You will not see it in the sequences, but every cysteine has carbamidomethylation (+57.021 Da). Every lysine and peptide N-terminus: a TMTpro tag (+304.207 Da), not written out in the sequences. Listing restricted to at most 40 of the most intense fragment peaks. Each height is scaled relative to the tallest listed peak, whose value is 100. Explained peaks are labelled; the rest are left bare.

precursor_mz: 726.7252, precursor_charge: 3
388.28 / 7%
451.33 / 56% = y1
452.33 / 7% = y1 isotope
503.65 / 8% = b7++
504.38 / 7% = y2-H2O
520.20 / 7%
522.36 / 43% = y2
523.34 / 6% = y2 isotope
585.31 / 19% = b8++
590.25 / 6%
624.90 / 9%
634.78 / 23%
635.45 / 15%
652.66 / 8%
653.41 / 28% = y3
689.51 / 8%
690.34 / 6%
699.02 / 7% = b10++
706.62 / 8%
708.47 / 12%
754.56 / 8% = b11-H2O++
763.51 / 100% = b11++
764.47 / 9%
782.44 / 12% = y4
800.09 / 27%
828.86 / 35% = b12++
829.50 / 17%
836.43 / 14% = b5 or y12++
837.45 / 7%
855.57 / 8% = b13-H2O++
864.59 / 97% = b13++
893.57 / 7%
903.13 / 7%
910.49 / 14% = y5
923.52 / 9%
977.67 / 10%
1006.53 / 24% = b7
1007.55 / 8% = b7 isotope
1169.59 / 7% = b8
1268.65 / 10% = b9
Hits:
1. DSESIGIYVQEMAK | 99%
Molecular formula: C83[13C]14H158N18[15N]4O31S | Explained intensity: 72% | Backbone bonds with an ion: 7 of 13 | Observed mass: 2177.154 Da | Peptide ends: one end was not made by the enzyme

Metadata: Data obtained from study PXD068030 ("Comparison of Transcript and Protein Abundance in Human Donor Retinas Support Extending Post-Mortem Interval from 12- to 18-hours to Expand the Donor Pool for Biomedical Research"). This one is from Homo sapiens. Sample conditions: material: retina (macular punch inferior to fovea); mixed in multiplex: post-mortem interval 12 h and 18 h, 7 donors; fraction: high pH fraction 26% acetonitrile. Digest: trypsin. MS instrument: Orbitrap Eclipse | fragmentation: CID. Fragment masses are of low resolution, good to about 0.5 m/z.